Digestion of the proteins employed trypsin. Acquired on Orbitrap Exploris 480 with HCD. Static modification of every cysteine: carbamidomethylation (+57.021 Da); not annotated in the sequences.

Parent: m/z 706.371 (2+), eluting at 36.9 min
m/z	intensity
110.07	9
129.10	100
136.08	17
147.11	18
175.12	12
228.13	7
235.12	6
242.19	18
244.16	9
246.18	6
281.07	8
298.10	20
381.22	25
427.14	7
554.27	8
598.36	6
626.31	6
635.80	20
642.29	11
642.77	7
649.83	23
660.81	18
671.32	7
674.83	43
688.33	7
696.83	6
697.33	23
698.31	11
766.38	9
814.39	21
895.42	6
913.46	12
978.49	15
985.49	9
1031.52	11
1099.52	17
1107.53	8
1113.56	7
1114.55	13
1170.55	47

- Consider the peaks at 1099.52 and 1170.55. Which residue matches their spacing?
  Peak-to-peak difference 71.03; matches alanine (A), residue mass 71.04.

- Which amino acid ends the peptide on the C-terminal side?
  Lysine (K)

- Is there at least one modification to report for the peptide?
  No, nothing to report.

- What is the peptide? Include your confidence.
  IKAGEVGSSAMPHK
How sure: 99%

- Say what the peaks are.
  imm H at 110.07, y1-H2O+ at 129.10, y1+ at 147.11, b2+ at 242.19, y3+ at 381.22, b6+ at 598.36, y13++ at 649.83, y8+ at 814.39, y9+ at 913.46, b11+ at 1031.52, y11+ at 1099.52, y12+ at 1170.55

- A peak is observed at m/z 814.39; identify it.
  It is y8+ at m/z 814.39: the last 8 residues (GSSAMPHK), charge 1+.

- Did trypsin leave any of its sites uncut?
  1; cleavage was missed after K2.